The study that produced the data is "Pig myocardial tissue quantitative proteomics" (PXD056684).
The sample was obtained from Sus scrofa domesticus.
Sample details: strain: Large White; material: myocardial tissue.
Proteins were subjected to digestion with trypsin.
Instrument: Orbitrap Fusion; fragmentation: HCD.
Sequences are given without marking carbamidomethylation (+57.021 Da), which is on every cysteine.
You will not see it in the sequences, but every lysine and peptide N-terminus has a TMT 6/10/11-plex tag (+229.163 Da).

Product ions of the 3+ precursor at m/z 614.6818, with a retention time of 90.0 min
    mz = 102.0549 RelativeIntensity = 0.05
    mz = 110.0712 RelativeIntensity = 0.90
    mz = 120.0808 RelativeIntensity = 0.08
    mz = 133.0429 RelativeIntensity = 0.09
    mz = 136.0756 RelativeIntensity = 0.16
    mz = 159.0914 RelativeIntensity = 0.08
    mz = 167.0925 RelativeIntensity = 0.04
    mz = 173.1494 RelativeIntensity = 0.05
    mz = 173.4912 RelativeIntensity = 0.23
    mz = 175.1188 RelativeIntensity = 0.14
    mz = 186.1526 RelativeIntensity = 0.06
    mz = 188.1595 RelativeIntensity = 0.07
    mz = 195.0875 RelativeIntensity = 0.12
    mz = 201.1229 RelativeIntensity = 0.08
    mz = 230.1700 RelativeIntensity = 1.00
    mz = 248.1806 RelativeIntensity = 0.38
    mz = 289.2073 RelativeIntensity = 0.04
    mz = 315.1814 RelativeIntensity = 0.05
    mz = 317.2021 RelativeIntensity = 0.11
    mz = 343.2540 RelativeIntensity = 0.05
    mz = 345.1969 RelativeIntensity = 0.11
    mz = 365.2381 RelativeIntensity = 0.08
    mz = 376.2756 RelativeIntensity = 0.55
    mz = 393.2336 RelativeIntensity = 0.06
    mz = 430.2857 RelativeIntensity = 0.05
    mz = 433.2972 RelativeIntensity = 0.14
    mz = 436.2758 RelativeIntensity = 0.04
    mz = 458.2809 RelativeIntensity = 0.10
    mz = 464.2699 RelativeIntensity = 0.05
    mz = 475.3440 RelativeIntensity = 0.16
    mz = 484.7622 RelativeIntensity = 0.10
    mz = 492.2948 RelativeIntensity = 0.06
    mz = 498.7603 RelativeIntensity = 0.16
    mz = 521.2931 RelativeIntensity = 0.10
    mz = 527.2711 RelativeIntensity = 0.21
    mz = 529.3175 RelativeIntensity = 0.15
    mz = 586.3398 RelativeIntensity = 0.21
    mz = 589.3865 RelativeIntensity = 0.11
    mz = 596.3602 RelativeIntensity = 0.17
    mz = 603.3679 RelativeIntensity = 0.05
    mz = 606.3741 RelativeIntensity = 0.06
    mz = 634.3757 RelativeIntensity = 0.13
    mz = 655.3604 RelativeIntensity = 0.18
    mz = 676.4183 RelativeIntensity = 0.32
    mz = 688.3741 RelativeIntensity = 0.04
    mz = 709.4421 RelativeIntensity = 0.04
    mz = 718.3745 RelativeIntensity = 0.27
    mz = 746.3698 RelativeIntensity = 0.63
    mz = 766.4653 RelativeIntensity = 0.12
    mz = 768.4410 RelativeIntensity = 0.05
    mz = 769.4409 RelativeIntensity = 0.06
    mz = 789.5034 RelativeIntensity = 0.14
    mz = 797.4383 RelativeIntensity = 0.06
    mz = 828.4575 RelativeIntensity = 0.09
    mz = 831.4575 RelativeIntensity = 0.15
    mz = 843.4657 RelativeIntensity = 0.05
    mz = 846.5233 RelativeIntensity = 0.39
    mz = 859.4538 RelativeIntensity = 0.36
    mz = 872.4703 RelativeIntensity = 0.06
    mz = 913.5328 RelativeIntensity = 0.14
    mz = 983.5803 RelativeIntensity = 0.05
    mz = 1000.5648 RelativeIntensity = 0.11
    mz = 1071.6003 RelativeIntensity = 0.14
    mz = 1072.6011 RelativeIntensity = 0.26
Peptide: DLAGCIHGLSNVK - very strong
Elemental formula: C74[13C]8H138N20[15N]2O23S
Precursor error: +0.0 ppm
Bonds covered: 12 of 12
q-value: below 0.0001
Fragment matches:
230.1700,cleaved tag
110.0712,Imm-H
746.3698,b5
376.2756,y1
846.5233,y6
859.4538,b6
676.4183,y4
718.3745,a5
586.3398,b4
527.2711,b8++
498.7603,b7++
475.3440,y2
529.3175,b3
831.4575,a6
789.5034,y5
195.0875,internal HG
317.2021,a1
589.3865,y3
345.1969,b1
458.2809,b2
133.0429,Imm-C(cam)
201.1229,internal LS
492.2948,y7++
430.2857,a2
983.5803,y7
167.0925,internal HG-CO